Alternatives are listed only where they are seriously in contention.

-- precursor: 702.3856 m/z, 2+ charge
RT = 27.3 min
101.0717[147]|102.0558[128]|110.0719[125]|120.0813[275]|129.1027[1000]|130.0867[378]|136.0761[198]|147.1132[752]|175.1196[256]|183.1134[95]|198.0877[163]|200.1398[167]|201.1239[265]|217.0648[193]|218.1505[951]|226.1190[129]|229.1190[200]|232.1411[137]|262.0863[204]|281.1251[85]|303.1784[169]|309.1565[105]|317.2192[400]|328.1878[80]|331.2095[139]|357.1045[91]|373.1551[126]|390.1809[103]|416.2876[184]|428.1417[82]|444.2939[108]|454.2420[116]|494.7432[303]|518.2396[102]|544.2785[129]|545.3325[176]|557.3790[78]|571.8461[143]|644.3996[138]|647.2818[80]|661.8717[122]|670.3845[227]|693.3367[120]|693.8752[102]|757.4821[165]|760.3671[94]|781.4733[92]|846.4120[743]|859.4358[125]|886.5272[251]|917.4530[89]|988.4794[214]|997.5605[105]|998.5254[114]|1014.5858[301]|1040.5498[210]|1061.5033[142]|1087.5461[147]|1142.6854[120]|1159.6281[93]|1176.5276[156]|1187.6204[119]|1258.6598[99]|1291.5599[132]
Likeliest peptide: M(+15.99)NKQELVN(+0.98)IVAK
Chance of being right: 80%
Identified fragments: 147.1132 is y1 +K | 218.1505 is y2 +A | 317.2192 is y3 +V | 545.3325 is y5 +N(+0.98)I | 644.3996 is y6 +V | 757.4821 is y7 +L | 886.5272 is y8 +E | 1014.5858 is y9 +Q | 1142.6854 is y10 +K | 571.8461 is y10++ | 262.0863 is b2 +M(+15.99)N | 390.1809 is b3 +K | 518.2396 is b4 +Q | 647.2818 is b5 +E | 760.3671 is b6 +L | 859.4358 is b7 +V | 1087.5461 is b9 +N(+0.98)I | 544.2785 is b9++ | 129.1027 is y1-H2O | 130.0867 is y1-NH3 | 200.1398 is y2-H2O | 201.1239 is y2-NH3 | 997.5605 is y9-NH3 | 198.0877 is b2-CH4SO | 373.1551 is b3-NH3 | 454.2420 is b4-CH4SO | 670.3845 is precursor-CH4SO++ | 693.8752 is precursor-NH3++ | 229.1190 is int(N(+0.98)I) | 328.1878 is int(LVN(+0.98)) | 101.0717 is imm. Q | 102.0558 is imm. E

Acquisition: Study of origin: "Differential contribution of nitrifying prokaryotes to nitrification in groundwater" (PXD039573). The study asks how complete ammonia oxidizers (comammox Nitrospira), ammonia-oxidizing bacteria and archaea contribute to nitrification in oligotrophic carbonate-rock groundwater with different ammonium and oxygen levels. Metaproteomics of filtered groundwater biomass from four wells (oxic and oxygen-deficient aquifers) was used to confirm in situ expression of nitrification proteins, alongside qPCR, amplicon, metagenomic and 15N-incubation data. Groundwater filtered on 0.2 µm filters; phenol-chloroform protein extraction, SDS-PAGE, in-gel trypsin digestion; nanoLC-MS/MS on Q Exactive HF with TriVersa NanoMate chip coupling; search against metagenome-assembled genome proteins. Sample details: material: groundwater filter biomass (0.2 µm); setting: karstic carbonate rock aquifer groundwater; extract: phenol-chloroform protein extract, in-gel tryptic digest. Proteolytic enzyme: trypsin. The mass spectrometer used was Q Exactive HF, with HCD as the fragmentation method.